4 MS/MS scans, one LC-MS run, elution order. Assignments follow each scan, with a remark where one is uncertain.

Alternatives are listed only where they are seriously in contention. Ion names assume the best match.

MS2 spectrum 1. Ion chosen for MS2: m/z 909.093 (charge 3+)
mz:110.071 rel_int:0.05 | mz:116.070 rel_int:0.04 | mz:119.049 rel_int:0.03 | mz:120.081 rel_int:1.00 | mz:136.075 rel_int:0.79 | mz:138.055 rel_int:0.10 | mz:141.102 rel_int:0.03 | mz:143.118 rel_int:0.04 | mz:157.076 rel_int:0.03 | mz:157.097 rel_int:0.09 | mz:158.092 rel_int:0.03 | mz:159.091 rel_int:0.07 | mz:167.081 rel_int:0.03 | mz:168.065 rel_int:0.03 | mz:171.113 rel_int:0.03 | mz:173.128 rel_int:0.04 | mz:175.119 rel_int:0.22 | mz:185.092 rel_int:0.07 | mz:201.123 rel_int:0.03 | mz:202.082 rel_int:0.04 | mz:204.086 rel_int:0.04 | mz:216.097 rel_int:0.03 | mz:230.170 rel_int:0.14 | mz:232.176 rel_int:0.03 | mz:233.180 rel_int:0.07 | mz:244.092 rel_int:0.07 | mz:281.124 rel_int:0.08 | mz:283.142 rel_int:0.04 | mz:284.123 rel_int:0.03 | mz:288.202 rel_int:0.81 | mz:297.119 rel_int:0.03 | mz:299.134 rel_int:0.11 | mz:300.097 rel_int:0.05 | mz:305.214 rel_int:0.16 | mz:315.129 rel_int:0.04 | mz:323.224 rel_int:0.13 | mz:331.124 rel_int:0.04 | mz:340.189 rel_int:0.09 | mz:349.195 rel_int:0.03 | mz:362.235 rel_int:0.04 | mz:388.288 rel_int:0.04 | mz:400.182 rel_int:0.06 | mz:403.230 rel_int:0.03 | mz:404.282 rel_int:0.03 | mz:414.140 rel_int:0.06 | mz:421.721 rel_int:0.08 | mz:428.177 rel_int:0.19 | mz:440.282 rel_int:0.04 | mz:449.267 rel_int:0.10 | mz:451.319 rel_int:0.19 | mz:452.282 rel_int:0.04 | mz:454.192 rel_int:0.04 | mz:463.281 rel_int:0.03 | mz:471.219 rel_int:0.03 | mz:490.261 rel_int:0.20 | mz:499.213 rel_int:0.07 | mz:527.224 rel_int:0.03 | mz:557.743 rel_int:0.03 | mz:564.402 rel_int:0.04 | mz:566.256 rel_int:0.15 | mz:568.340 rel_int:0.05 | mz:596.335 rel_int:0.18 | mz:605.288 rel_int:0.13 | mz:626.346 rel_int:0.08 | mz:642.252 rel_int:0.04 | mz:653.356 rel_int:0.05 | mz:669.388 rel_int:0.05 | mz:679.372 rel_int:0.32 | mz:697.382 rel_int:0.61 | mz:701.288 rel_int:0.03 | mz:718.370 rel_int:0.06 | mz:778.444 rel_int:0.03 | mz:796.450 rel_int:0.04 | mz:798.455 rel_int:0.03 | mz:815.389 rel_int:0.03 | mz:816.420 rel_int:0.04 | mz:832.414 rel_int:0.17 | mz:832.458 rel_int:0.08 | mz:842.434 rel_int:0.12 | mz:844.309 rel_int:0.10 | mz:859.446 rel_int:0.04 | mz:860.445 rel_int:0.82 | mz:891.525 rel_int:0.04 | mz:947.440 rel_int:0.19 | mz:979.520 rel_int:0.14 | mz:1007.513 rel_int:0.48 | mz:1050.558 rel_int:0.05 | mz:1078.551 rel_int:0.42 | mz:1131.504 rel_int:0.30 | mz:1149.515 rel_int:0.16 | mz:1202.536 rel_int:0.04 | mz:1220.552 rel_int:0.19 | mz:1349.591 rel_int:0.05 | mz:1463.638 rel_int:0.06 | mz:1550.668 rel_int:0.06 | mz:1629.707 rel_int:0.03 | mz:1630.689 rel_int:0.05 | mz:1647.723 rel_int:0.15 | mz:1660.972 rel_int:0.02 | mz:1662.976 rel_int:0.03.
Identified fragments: 175.12 = y1 +R | 288.20 = y2 +I | 403.23 = y3 +D | 490.26 = y4 +S | 605.29 = y5 +D | 718.37 = y6 +L | 832.41 = y7 +N | 947.44 = y8 +D | 1149.52 = y9 +W(+15.99) | 1220.55 = y10 +A | 1349.59 = y11 +E | 1463.64 = y12 +N | 1550.67 = y13 +S | 1647.72 = y14 +P | 362.24 = b1 +(+304.21)-G | 449.27 = b2 +S | 596.34 = b3 +F | 697.38 = b4 +T | 860.45 = b5 +Y | 1007.51 = b6 +F | 1078.55 = b7 +A | 158.09 = y1-NH3 | 815.39 = y7-NH3 | 1131.50 = y9-H2O | 566.26 = y9-H2O^2+ | 1202.54 = y10-H2O | 1629.71 = y14-H2O | 1630.69 = y14-NH3 | 679.37 = b4-H2O | 842.43 = b5-H2O | 568.34 = a3 | 669.39 = a4 | 979.52 = a6 | 1050.56 = a7 | 157.10 = int PS-CO | 167.08 = int PS-H2O | 185.09 = int PS | 202.08 = int SN | 216.10 = int NE-CO | 244.09 = int NE | 281.12 = int PSN-H2O | 297.12 = int NEA-H2O | 299.13 = int PSN | 315.13 = int NEA | 331.12 = int SNE | 428.18 = int PSNE | 499.21 = int PSNEA | 701.29 = int PSNEAW(+15.99) | 120.08 = imm. F | 136.08 = imm. Y | 159.09 = imm. W | 305.21 = tag ion
Candidate: (+304.21)-GSFTYFAPSNEAW(+15.99)DNLDSDIR [probable, 90%]
PTMs: a TMTpro tag on the N-terminus and oxidation on W13
Chemical formula: C115[13C]7H174N28[15N]2O41
Cleavages seen: 20 of 20
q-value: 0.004
Source protein: Periostin (POSTN, Q15063)
Position in protein: 130-150
Neutral mass: 2724.257 Da

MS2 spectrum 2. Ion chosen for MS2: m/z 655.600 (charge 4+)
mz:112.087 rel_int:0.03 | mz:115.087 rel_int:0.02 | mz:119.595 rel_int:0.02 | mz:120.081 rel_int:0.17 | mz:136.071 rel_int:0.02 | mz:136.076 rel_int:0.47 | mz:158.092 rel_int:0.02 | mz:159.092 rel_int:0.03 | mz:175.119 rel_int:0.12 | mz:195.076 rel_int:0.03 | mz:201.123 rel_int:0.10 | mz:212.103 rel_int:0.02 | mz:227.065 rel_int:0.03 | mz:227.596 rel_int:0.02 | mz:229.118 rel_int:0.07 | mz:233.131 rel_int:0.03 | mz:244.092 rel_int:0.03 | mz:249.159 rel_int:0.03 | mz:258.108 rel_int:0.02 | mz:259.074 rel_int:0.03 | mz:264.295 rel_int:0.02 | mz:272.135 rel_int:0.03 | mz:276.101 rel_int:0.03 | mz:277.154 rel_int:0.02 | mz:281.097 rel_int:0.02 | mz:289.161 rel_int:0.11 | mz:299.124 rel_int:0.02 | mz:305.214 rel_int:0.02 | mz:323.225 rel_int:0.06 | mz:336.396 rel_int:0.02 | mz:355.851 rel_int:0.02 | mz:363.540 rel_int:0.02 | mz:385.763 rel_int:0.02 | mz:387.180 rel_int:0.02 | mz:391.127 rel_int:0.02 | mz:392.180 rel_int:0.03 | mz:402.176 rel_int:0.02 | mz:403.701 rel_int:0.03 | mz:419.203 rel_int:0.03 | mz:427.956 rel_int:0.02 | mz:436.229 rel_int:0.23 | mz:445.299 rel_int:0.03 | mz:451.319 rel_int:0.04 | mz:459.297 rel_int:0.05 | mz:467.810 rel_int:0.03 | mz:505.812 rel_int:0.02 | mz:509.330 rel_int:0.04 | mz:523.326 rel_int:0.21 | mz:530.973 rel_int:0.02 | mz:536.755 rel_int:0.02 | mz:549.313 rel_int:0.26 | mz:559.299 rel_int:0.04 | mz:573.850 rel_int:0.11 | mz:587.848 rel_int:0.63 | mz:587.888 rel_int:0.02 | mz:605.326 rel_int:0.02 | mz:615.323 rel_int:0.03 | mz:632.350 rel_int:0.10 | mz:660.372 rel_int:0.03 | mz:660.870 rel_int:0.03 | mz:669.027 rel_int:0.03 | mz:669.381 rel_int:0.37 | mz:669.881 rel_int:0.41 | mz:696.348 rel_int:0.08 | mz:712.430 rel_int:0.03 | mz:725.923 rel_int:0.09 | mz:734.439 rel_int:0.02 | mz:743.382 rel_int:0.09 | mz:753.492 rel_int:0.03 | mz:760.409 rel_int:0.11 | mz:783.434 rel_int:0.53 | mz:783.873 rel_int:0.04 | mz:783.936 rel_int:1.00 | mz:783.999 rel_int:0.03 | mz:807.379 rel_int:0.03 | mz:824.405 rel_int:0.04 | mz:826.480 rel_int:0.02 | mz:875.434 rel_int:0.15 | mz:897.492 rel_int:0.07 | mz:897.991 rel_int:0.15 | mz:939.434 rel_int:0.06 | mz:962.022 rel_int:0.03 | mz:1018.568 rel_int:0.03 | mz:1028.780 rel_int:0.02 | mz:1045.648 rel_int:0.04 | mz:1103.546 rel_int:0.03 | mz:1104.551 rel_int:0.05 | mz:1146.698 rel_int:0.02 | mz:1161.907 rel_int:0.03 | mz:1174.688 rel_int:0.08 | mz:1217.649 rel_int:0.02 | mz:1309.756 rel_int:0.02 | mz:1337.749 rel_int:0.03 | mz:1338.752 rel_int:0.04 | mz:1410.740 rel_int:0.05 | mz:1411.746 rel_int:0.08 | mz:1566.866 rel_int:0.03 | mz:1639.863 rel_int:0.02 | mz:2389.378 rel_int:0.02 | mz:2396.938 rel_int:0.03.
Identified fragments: 175.12 = y1 +R | 289.16 = y2 +N | 436.23 = y3 +F | 549.31 = y4 +I | 696.35 = y5 +M(+15.99) | 824.41 = y6 +Q | 939.43 = y7 +D | 385.76 = b4^2+ | 459.30 = b5^2+ +F | 1045.65 = b6 +Q | 523.33 = b6^2+ | 1174.69 = b7 +E | 587.85 = b7^2+ | 1337.75 = b8 +Y | 669.38 = b8^2+ | 725.92 = b9^2+ +L | 783.43 = b10^2+ +D | 897.49 = b12^2+ +ID | 158.09 = y1-NH3 | 272.14 = y2-NH3 | 419.20 = y3-NH3 | 632.35 = y5-CH4SO | 760.41 = y6-CH4SO | 807.38 = y6-NH3 | 875.43 = y7-CH4SO | 1103.55 = y9-CH4SO | 753.49 = b4-NH3 | 660.37 = b8-H2O^2+ | 660.87 = b8-NH3^2+ | 1146.70 = a7 | 1309.76 = a8 | 201.12 = int LD-CO | 229.12 = int LD | 244.09 = int DQ | 249.16 = int YL-CO | 258.11 = int QE | 276.10 = int QM(+15.99) | 277.15 = int YL | 391.13 = int DQM(+15.99) | 392.18 = int YLD | 112.09 = imm. R-NH3 | 120.08 = imm. F | 136.08 = imm. Y | 305.21 = tag ion | 669.88 = b8^2+ isotope | 783.94 = b10^2+ isotope | 897.99 = b12^2+ isotope | 1104.55 = y9-CH4SO isotope | 1338.75 = b8 isotope
Candidate: (+304.21)-RPVLFQEYLDIDQM(+15.99)IFNR with an M+2 precursor [secure, 99%]
PTMs: a TMTpro tag on the N-terminus and oxidation on M14
Chemical formula: C113[13C]7H186N28[15N]2O33S
Cleavages seen: 14 of 17
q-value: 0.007
Source protein: Amine oxidase [copper-containing] 3 (AOC3, Q16853)
Position in protein: 169-186
Neutral mass: 2618.371 Da (M+2 peak)

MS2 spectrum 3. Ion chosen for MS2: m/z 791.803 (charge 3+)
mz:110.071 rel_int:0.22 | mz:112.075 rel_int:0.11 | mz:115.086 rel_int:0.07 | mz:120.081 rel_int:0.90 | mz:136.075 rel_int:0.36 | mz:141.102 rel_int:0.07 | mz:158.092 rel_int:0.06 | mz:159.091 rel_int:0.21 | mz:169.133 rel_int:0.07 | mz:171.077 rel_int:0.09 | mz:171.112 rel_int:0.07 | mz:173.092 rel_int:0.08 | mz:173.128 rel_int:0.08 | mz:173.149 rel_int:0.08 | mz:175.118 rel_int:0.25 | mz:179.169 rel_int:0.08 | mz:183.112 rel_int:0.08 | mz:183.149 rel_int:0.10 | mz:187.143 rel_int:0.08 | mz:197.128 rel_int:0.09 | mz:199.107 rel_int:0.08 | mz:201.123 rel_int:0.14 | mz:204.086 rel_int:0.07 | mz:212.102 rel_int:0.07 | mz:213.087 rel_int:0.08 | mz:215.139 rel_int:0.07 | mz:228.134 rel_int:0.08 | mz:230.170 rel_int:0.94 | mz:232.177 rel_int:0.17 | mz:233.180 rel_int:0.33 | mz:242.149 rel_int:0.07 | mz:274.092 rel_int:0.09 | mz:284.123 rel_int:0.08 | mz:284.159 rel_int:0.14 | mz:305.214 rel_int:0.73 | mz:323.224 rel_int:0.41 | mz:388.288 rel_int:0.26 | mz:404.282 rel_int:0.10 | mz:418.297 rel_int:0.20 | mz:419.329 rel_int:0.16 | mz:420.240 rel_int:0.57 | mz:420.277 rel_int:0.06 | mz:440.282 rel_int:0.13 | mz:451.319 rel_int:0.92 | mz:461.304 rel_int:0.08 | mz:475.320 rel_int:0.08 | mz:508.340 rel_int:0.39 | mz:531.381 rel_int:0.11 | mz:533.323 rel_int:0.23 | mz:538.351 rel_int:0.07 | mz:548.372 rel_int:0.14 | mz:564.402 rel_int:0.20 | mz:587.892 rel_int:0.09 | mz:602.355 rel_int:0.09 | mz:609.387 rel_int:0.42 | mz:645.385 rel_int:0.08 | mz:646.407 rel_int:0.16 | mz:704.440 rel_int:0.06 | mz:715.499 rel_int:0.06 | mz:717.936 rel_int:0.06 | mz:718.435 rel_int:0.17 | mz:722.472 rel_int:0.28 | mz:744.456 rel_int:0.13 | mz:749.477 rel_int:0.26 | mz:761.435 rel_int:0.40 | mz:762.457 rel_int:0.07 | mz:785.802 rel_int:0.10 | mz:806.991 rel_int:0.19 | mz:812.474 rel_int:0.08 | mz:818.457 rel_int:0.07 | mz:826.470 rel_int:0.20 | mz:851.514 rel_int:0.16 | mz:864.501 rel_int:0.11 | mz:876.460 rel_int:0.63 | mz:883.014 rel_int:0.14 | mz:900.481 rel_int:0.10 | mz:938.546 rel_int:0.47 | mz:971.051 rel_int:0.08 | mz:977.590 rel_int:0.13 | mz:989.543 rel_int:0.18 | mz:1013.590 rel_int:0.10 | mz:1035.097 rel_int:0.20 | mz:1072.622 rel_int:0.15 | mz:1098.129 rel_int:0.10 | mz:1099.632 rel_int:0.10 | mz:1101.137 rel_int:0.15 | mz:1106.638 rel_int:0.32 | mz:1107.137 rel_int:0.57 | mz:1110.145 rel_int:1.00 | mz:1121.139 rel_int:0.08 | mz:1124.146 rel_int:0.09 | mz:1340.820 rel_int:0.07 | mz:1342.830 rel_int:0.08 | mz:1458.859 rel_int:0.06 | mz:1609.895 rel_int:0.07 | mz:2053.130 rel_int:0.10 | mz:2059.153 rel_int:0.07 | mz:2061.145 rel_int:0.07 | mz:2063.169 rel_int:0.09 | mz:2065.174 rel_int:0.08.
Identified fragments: no assignments
Candidate: none found
Neutral mass: 2372.387 Da

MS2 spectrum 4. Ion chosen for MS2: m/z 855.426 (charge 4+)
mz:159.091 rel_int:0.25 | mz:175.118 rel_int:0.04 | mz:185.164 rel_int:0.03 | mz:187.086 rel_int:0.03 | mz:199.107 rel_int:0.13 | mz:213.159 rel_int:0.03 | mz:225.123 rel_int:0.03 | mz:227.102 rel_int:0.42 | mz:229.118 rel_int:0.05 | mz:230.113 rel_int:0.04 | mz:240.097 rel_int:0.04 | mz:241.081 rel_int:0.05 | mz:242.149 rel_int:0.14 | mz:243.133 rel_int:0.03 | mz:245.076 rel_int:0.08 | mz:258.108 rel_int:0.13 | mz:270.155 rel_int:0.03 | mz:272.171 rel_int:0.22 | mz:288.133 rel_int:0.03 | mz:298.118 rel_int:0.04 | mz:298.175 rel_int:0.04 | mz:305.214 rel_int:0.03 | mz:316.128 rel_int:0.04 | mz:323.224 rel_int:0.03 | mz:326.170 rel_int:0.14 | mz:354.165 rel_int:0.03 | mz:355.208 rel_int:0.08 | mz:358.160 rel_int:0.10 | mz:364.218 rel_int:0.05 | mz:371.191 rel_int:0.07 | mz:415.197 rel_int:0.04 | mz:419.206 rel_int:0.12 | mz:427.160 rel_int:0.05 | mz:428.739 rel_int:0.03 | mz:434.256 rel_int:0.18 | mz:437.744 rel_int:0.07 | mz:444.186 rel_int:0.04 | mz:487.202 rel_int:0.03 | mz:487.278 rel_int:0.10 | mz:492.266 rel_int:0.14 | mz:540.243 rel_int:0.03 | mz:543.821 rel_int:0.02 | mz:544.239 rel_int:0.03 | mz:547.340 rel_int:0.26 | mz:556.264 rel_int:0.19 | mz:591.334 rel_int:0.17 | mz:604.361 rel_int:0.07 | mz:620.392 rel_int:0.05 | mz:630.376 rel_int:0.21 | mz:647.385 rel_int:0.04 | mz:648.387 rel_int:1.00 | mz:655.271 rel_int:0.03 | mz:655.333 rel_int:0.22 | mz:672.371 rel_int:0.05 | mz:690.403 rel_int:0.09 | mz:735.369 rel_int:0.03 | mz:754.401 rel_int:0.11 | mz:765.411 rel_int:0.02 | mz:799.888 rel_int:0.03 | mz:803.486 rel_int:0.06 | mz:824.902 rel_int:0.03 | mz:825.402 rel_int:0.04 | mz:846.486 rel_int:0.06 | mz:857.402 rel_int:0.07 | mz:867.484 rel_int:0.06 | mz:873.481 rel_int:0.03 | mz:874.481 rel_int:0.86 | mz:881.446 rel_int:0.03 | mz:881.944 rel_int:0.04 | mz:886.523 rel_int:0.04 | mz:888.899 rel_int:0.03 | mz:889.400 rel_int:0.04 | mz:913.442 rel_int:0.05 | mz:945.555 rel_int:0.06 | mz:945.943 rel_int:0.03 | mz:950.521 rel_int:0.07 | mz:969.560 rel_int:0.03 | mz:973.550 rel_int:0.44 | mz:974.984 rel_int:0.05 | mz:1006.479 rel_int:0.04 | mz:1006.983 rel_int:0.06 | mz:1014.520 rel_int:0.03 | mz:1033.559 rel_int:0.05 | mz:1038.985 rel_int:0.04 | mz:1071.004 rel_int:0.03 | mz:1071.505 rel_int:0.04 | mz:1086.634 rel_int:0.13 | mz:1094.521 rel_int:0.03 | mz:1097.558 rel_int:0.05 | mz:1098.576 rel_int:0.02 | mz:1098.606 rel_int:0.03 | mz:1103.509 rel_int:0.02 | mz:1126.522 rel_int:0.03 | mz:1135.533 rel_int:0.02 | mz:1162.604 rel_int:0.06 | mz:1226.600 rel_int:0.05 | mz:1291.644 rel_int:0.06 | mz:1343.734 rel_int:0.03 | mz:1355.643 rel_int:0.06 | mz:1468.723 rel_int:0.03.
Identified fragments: 175.12 = y1 +R | 272.17 = y2 +P | 419.21 = y3 +M(+15.99) | 556.26 = y4 +H | 655.33 = y5 +V | 754.40 = y6 +V | 867.48 = y7 +L | 888.90 = y14^2+ | 434.26 = b1 +(+304.21)-E | 547.34 = b2 +L | 648.39 = b3 +T | 874.48 = b5 +PE | 973.55 = b6 +V | 1086.63 = b7 +L | 1343.73 = b9 +QE | 355.21 = y3-CH4SO | 492.27 = y4-CH4SO | 591.33 = y5-CH4SO | 690.40 = y6-CH4SO | 803.49 = y7-CH4SO | 1097.56 = y9-CH4SO | 1226.60 = y10-CH4SO | 1355.64 = y11-CH4SO | 1468.72 = y12-CH4SO | 630.38 = b3-H2O | 620.39 = a3 | 846.49 = a5 | 945.56 = a6 | 185.16 = int VL-CO | 199.11 = int TP | 213.16 = int VL | 225.12 = int EL-H2O | 227.10 = int PE | 229.12 = int EV | 230.11 = int QE-CO | 240.10 = int QE-H2O | 242.15 = int LQ | 243.13 = int EL | 245.08 = int DE | 258.11 = int QE | 288.13 = int EW-CO | 298.12 = int EW-H2O | 316.13 = int EW | 326.17 = int PEV | 358.16 = int LDE | 371.19 = int LQE | 415.20 = int WLD | 444.19 = int QEW | 487.20 = int DELE | 544.24 = int EWLD | 159.09 = imm. W | 305.21 = tag ion | 889.40 = y14^2+ isotope
Candidate: (+304.21)-ELTPEVLQEWLDELEEM(+31.99)MLVVHM(+15.99)PR [uncertain, 50%]; alternatively (+304.21)-ELTPEVLQEWLDELEEMM(+31.99)LVVHM(+15.99)PR [uncertain, 40%]
Source protein: Antithrombin-III (SERPINC1, P01008)
Position in protein: 330-354
Neutral mass: 3417.675 Da

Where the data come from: Species sampled: Homo sapiens. Digested with trypsin. Instrument: Orbitrap Exploris 480; fragmentation: HCD.